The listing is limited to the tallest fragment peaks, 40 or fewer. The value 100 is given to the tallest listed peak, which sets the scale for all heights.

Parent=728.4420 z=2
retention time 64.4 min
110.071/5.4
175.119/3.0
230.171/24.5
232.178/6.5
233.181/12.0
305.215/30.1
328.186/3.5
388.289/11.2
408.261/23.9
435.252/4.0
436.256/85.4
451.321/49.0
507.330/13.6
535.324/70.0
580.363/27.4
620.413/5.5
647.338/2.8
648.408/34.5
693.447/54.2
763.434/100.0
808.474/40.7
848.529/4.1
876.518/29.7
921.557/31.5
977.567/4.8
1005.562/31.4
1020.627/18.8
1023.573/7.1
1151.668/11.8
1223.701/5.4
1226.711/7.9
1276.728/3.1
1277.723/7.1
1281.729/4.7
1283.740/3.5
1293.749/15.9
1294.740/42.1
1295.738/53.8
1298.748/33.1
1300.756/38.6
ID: [TMTpro]-MVIDLEK[TMTpro]
P(correct): 99%
Precursor mass error: +2.1 ppm | Matched intensity: 68% | From protein: Pre-mRNA-splicing factor SYF2 (SYF2, O95926) | Protein's organism: Homo sapiens | Neutral mass: 1454.869 Da | Order not fixed by the main ion series: none
Interpreted peaks:
m/z 451.321: y_1
m/z 580.363: y_2
m/z 693.447: y_3
m/z 808.474: y_4
m/z 921.557: y_5
m/z 1020.627: y_6
m/z 436.256: b_1
m/z 535.324: b_2
m/z 648.408: b_3
m/z 763.434: b_4
m/z 876.518: b_5
m/z 1005.562: b_6
m/z 408.261: a_1
m/z 507.330: a_2
m/z 620.413: a_3
m/z 848.529: a_5
m/z 977.567: a_6
m/z 328.186: internal-VID
m/z 305.215: whole tag

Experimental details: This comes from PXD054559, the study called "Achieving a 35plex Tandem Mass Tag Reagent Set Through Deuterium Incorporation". The sample material stems from Homo sapiens. Sample details: material: cells. The digestion used trypsin. Fragmentation | HCD.